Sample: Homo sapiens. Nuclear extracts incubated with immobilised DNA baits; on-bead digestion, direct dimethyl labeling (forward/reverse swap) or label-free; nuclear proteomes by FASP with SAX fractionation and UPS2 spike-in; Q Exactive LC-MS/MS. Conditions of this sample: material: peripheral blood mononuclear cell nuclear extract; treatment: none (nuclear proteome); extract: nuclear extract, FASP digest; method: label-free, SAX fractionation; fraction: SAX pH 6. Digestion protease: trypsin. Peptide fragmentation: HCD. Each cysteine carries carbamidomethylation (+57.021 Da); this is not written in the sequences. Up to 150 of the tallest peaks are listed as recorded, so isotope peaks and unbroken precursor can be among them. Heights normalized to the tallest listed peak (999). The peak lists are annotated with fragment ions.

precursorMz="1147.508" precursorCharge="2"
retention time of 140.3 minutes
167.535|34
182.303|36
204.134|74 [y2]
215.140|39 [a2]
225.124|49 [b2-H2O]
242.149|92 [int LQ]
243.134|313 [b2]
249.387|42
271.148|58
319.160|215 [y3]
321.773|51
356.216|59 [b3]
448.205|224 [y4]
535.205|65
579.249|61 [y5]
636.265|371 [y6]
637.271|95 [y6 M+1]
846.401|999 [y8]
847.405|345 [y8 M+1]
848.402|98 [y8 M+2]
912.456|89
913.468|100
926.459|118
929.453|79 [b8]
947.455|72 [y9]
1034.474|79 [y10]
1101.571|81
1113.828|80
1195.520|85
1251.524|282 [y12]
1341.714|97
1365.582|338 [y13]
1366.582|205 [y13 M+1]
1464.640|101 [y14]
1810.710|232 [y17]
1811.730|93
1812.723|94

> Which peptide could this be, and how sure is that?
LELQGCEVNGCSTPLGMEN(deam)GK
How sure: confident

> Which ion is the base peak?
Peak at m/z 846.401, assigned y8: the last 8 residues (PLGMENGK), charge 1+.

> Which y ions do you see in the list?
y2, y3, y4, y5, y6, y8, y9, y10, y12, y13, y14 and y17.

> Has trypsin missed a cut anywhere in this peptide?
No.

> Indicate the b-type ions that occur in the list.
b2, b3 and b8.